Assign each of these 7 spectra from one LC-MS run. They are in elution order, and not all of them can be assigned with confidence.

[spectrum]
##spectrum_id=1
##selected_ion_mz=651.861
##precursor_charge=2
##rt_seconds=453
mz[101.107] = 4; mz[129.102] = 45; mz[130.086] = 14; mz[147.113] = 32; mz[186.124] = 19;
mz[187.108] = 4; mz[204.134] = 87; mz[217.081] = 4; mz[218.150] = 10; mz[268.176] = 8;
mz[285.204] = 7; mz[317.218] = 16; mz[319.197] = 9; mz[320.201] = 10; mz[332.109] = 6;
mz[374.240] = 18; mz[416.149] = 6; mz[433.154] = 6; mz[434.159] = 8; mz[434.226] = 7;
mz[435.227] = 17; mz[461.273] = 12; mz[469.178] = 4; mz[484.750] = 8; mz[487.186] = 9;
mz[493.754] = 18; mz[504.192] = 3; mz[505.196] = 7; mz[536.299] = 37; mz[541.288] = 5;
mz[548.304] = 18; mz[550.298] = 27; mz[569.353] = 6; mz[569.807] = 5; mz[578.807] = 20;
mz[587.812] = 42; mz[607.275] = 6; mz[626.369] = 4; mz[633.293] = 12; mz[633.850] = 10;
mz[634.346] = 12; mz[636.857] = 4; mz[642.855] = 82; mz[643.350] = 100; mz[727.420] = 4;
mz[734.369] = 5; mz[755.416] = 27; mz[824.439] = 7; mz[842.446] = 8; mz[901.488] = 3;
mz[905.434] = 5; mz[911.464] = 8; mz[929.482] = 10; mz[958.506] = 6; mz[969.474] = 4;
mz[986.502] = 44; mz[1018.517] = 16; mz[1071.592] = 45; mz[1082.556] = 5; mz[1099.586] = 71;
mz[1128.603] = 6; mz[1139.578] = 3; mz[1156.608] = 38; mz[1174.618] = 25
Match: KRLGNGESSGLGK, 0.99
Mods: none; Molecular formula: C53H95N19O19; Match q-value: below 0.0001
Labelled peaks: y1+ (147.113); y2+ (204.134); y3+ (317.218); y4+ (374.240); y5+ (461.273); y6+ (548.304); y8+ (734.369); y10+ (905.434); y11+ (1018.517); y12+ (1174.618); y12++ (587.812); b2+ (285.204); b5+ (569.353); b6+ (626.369); b7+ (755.416); b8+ (842.446); b9+ (929.482); b10+ (986.502); b10++ (493.754); b11+ (1099.586); b11++ (550.298); b12+ (1156.608); b12++ (578.807); y1-H2O+ (129.102); y1-NH3+ (130.086); y2-H2O+ (186.124); y2-NH3+ (187.108); b2-NH3+ (268.176); b8-H2O+ (824.439); b9-H2O+ (911.464); b10-NH3+ (969.474); b10-H2O++ (484.750); b11-NH3+ (1082.556); b11-H2O++ (541.288); b12-NH3+ (1139.578); b12-H2O++ (569.807); a1+ (101.107); a7+ (727.420); a9+ (901.488); a10+ (958.506); a11+ (1071.592); precursor-H2O++ (642.855); precursor-NH3++ (643.350); internal ES (217.081)

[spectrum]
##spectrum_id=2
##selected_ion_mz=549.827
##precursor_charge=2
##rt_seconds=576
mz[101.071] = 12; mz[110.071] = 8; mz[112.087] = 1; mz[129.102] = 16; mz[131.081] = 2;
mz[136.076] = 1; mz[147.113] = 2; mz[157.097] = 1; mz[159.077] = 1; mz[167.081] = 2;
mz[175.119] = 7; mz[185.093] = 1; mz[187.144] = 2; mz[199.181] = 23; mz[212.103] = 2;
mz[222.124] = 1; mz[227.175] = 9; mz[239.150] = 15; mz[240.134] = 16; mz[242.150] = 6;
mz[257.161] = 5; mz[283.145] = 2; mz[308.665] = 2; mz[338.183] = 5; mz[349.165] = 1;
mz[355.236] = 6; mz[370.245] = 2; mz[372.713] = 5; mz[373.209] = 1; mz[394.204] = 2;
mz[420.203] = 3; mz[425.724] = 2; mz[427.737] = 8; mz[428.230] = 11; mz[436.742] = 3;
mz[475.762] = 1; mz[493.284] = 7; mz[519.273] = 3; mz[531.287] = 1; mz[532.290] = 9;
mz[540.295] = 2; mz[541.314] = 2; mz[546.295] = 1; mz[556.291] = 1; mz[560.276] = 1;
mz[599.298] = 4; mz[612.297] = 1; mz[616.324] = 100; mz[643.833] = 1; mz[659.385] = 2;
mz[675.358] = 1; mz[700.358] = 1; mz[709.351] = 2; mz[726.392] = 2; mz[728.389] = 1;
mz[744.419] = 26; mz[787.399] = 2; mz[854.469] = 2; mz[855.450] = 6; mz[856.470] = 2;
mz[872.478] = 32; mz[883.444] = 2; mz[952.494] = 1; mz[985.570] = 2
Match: unknown

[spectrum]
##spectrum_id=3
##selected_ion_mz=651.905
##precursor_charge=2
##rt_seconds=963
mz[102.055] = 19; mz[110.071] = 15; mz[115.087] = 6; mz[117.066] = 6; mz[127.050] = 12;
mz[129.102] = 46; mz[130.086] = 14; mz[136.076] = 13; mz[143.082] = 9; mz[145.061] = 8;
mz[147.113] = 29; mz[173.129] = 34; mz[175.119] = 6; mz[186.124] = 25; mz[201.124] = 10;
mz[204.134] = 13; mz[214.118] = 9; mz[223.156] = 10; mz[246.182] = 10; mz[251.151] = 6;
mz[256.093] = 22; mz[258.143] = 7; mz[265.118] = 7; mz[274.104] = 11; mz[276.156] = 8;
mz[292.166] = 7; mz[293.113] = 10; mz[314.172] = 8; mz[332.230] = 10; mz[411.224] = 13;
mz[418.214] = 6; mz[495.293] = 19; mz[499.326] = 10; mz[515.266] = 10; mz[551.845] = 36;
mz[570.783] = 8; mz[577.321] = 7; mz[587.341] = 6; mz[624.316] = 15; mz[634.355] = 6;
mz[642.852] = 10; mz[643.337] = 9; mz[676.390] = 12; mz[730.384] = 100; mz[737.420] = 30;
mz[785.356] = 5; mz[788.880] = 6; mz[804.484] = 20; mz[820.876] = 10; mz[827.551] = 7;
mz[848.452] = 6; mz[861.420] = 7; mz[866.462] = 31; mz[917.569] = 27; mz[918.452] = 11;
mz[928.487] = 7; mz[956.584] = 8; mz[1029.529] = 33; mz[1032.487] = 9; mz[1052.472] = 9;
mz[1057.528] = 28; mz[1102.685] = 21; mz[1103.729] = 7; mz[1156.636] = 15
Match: SIGKLKVTSLEK, 0.99
Mods: none; Molecular formula: C58H107N15O18; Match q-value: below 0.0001
Labelled peaks: y1+ (147.113); y2+ (276.156); y5+ (577.321); y6+ (676.390); y7+ (804.484); y8+ (917.569); y10+ (1102.685); y10++ (551.845); b2+ (201.124); b3+ (258.143); b5+ (499.326); y1-H2O+ (129.102); y1-NH3+ (130.086); a2+ (173.129); immonium E (102.055)
Likely co-fragmented peptide: LSANGMPSASAAAR (2+, m/z 652.32): y1+ (175.119); y8+ (730.384); y9+ (861.420); y10+ (918.452); y11+ (1032.487)

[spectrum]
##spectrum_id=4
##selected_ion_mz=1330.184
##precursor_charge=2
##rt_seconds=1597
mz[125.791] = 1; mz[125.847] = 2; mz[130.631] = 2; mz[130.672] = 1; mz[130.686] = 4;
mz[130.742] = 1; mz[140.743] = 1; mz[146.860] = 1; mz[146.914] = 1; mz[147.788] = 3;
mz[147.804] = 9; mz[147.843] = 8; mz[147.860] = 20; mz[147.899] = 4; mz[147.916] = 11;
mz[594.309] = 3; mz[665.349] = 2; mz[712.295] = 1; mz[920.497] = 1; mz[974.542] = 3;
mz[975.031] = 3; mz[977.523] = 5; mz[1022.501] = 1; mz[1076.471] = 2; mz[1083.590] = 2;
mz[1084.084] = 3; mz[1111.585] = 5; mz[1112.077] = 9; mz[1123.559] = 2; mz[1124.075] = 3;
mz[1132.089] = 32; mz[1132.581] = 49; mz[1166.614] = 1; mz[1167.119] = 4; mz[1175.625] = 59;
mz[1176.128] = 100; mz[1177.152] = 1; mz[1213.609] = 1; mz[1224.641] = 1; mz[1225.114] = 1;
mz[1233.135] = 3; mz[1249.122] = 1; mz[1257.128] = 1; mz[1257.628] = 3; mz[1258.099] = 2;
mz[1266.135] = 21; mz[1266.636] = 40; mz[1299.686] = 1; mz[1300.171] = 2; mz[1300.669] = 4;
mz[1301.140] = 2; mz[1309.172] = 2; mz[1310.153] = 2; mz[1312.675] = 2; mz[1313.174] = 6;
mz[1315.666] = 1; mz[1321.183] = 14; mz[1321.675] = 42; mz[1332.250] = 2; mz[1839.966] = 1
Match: HGDKRAPIFVGGGVVFGPRPCDYSK, 0.90
Mods: none; Molecular formula: C120H183N35O32S; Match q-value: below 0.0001
Labelled peaks: y6+ (712.295); y21++ (1111.585); y22++ (1175.625); y23++ (1233.135); b5+ (594.309); b6+ (665.349); b19++ (974.542); b22++ (1132.089); b23++ (1213.609); b24++ (1257.128); y22-H2O++ (1166.614); y22-NH3++ (1167.119); y23-NH3++ (1224.641); b22-NH3++ (1123.559); precursor-H2O++ (1321.183); precursor-NH3++ (1321.675); b22++ M+1 (1132.581); y22++ M+1 (1176.128); b24++ M+1 (1257.628)

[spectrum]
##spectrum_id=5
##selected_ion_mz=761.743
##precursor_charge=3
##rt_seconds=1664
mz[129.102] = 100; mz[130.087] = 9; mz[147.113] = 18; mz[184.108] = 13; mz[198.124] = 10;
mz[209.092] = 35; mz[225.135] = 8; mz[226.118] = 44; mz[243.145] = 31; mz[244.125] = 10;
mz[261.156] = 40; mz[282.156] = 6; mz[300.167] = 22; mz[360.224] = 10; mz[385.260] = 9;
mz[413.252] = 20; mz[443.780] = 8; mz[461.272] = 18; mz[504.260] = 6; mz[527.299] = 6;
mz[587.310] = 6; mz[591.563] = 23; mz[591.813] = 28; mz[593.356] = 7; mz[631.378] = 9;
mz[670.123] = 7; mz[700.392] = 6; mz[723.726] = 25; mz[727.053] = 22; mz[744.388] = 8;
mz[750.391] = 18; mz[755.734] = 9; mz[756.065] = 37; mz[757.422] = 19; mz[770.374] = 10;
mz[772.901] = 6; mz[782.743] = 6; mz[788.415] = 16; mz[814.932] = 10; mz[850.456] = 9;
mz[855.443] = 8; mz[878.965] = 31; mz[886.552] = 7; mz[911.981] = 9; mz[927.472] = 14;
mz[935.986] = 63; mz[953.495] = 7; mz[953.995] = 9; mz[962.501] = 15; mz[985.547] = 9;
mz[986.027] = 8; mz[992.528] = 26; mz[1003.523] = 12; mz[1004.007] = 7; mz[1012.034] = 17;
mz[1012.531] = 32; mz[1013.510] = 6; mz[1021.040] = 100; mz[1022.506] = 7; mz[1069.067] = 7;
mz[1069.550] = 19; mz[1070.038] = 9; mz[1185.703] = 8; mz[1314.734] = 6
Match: NKGINGADAQEALDRVGITVNK, 0.99
Mods: none; Molecular formula: C95H163N31O34; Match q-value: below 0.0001
Labelled peaks: y1+ (147.113); y2+ (261.156); y3+ (360.224); y4+ (461.272); y6+ (631.378); y8+ (886.552); y8++ (443.780); y11+ (1185.703); y11++ (593.356); y12+ (1314.734); y14++ (757.422); y15++ (814.932); y16++ (850.456); y17++ (878.965); y18++ (935.986); y19++ (992.528); y20++ (1021.040); y21+++ (723.726); b2+ (243.145); b3+ (300.167); b4+ (413.252); b5+ (527.299); b8+ (770.374); b17++ (855.443); b18++ (911.981); b19++ (962.501); b20++ (1012.034); b21++ (1069.067); y1-H2O+ (129.102); y1-NH3+ (130.087); y2-NH3+ (244.125); y18-NH3++ (927.472); y20-NH3++ (1012.531); b2-H2O+ (225.135); b2-NH3+ (226.118); b3-H2O+ (282.156); b4-H2O++ (198.124); b19-H2O++ (953.495); b19-NH3++ (953.995); b20-NH3++ (1003.523); a4+ (385.260); precursor-H2O+++ (755.734); precursor-NH3+++ (756.065)

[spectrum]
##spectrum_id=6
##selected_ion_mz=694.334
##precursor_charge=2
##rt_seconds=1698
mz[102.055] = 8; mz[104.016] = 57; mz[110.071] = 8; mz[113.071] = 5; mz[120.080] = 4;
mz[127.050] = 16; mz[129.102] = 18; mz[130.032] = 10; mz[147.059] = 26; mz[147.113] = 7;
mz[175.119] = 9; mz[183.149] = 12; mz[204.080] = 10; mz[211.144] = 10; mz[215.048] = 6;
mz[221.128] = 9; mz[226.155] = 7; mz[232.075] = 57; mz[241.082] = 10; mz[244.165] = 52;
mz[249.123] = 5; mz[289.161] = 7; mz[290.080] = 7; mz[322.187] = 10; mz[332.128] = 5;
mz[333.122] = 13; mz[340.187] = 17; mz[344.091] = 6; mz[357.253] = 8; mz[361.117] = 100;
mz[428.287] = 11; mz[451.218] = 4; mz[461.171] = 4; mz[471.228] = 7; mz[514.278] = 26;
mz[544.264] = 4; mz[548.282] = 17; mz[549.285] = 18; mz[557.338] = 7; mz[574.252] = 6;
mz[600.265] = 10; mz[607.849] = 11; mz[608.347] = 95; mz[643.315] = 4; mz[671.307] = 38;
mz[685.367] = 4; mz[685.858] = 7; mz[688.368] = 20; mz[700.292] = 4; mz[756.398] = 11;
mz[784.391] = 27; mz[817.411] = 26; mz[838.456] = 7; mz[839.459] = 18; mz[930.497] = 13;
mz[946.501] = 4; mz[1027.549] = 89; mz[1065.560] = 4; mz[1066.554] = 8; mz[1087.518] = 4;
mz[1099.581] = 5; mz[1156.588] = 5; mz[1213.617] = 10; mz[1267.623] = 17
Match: none found

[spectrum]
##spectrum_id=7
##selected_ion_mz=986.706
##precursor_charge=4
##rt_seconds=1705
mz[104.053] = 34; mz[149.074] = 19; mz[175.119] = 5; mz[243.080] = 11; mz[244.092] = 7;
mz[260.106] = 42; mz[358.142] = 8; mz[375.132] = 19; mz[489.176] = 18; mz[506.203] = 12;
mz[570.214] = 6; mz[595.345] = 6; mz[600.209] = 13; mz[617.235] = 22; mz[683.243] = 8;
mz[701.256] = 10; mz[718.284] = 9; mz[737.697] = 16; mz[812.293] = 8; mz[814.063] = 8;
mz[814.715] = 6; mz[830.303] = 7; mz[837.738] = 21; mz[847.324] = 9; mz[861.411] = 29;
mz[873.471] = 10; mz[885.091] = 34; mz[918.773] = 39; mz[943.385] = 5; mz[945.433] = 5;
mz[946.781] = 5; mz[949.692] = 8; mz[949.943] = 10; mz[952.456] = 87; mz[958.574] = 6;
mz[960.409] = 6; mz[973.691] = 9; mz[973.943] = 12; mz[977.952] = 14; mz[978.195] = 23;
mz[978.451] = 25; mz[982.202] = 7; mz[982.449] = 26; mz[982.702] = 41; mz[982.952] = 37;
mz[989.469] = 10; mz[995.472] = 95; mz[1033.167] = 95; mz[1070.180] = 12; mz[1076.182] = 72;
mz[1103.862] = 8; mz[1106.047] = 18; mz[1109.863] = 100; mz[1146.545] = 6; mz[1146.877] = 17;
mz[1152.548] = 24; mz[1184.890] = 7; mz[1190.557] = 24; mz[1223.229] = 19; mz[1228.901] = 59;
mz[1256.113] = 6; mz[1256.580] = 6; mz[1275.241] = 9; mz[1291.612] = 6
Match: MQDNQTELETTAAANDTSCSCPSARELAVTRFQQAR, 0.90
Mods: none; Molecular formula: C158H259N51O61S3; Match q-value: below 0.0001
Labelled peaks: y1+ (175.119); y10++ (595.345); y20++ (1106.047); y20+++ (737.697); y23+++ (837.738); y24++ (1291.612); y24+++ (861.411); y25+++ (885.091); y26+++ (918.773); y27+++ (952.456); y28+++ (995.472); y29+++ (1033.167); y30+++ (1076.182); y31+++ (1109.863); y32+++ (1152.548); y33+++ (1190.557); y34+++ (1228.901); b2+ (260.106); b3+ (375.132); b4+ (489.176); b5+ (617.235); b6+ (718.284); b7+ (847.324); b8+ (960.409); b2-NH3+ (243.080); b5-NH3+ (600.209); b6-NH3+ (701.256); b7-NH3+ (830.303); b8-NH3+ (943.385); precursor-H2O++++ (982.202); precursor-NH3++++ (982.449); internal QD (244.092); immonium M (104.053); precursor-NH3++++ M+1 (982.702); precursor-NH3++++ M+2 (982.952)

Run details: Derived from Akkermansia muciniphila ATCC BAA-835. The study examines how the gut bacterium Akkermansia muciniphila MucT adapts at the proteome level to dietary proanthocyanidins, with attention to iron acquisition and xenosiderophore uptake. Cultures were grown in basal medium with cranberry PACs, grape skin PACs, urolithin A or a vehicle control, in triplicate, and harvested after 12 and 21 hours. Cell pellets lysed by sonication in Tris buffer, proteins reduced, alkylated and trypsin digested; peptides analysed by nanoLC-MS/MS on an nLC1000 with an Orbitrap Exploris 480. Sample conditions: strain: MucT (ATCC BAA-835); material: cells; medium: basal medium; treatment: vehicle control; time: 21 h. Proteins were subjected to digestion with trypsin. Spectra from Orbitrap Exploris 480, fragmentation method HCD.